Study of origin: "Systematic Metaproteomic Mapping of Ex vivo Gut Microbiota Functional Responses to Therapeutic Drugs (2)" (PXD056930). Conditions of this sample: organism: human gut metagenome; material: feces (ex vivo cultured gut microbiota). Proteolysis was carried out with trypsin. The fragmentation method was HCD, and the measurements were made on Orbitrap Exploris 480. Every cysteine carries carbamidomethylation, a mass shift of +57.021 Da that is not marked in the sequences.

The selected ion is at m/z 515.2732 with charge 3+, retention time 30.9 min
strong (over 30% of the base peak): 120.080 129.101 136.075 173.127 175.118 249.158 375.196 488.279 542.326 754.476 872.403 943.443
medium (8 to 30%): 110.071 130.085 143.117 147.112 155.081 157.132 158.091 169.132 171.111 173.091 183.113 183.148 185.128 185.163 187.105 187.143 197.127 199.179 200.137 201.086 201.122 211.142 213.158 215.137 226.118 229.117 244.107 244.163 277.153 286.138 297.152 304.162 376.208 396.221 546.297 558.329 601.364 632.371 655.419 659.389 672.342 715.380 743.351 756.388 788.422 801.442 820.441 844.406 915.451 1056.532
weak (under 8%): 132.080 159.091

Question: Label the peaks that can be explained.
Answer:
mz,ion
175.118,y1 +R
304.162,y2 +E
375.196,y3 +A
488.279,y4 +I
601.364,y5 +I
801.442,y7 +EA
672.342,y12++
201.122,b2 +SL
872.403,b8
943.443,b9 +A
1056.532,b10 +I
158.091,y1-NH3
183.113,b2-H2O
173.127,a2
844.406,a8
915.451,a9

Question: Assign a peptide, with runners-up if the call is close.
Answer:
1) SLGREEAEAIIAER | very strong, 99%

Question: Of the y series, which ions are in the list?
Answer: y1, y2, y3, y4, y5, y7 and y12.